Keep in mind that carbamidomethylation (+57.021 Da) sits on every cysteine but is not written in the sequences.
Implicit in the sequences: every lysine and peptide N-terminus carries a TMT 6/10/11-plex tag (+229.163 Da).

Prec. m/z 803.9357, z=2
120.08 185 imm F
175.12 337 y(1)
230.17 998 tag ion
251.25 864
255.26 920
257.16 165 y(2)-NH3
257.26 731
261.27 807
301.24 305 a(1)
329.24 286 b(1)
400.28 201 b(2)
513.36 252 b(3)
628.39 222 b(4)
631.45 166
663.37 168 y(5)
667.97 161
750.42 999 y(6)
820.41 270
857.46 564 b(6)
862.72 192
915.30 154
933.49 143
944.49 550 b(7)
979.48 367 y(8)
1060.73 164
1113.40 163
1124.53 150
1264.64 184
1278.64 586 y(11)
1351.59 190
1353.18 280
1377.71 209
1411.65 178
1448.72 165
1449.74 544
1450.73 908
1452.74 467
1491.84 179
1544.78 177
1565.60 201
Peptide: VAIDNDSLEFVR
How sure: 0.99
Chemical formula: C68[13C]4H116N17[15N]O23; Precursor mass error: +0.2 ppm; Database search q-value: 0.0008; Source protein: Iron-sulfur cluster assembly 2 homolog, mitochondrial (MGAL_10B065173, A0A8B6FSS7); Position in protein: 83-94; Observed mass: 1605.857 Da; Residues the ladder does not order: N5-D6, L8-V11

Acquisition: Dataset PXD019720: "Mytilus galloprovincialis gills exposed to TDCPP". Organism(s): Mytilus galloprovincialis. Conditions of this sample: run type: fraction series; material: gills; mixed conditions: control, solvent control (acetone) and TDCPP 10 µg/L at 7 and 28 days; extract: high pH reversed-phase peptide fraction; fraction: fraction 3. Enzyme: trypsin. What were the spectra measured on? LTQ Orbitrap Elite.